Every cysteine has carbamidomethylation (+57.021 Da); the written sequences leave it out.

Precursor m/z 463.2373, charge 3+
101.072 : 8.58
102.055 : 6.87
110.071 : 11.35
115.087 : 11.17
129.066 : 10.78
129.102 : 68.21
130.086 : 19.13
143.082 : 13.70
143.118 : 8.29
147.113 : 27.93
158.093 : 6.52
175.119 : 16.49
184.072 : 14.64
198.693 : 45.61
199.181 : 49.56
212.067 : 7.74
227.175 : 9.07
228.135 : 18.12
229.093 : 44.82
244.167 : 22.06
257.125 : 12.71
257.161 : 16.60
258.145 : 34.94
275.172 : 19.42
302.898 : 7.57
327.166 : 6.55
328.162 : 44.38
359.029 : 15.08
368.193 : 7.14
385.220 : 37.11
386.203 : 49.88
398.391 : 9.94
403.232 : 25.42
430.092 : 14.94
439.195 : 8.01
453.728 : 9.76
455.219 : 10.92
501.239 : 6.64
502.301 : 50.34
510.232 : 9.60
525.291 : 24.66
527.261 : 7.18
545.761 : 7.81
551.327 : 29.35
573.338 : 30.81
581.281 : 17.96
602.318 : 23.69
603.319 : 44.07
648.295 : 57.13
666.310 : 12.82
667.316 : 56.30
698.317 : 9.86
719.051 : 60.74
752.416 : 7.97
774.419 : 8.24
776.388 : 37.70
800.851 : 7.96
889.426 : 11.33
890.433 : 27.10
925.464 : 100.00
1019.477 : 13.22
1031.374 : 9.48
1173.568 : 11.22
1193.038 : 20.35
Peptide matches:
#1 NNVQASSNAVQQK [almost certain, 99%]
Modifications: none
Molecular formula: C55H94N20O22
Explained intensity: 36%
Backbone bonds with an ion: 9 of 12
Source protein: Leucine-rich repeat domain-containing protein (FUT82_12965, A0A0B7GU73)
Assigned peaks: 147.113 y1, 275.172 y2, 403.232 y3, 502.301 y4, 573.338 y5, 774.419 y7, 229.093 b2, 328.162 b3, 527.261 b5, 129.102 y1-H2O, 130.086 y1-NH3, 257.161 y2-H2O, 258.145 y2-NH3, 385.220 y3-H2O, 386.203 y3-NH3, 212.067 b2-NH3, 439.195 b4-NH3, 510.232 b5-NH3, 101.072 imm(Q)
Further peaks fit a co-eluting peptide: IIAAENKNEETR, 3+, precursor 463.24. Ions: 175.119 y1, 227.175 b2, 648.295 y5, 776.388 y6, 890.433 y7, 1019.477 y8

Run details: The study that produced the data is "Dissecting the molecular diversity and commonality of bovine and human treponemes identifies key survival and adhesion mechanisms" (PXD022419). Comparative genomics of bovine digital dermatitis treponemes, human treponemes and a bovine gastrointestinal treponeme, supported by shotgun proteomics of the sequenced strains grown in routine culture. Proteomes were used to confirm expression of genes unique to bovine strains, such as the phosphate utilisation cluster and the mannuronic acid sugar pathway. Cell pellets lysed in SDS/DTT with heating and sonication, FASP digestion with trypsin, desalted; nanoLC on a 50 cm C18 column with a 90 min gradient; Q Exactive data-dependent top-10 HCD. The sample: organism: Treponema phagedenis; material: cell pellet. The peptides result from digestion with trypsin. Acquired on Q Exactive.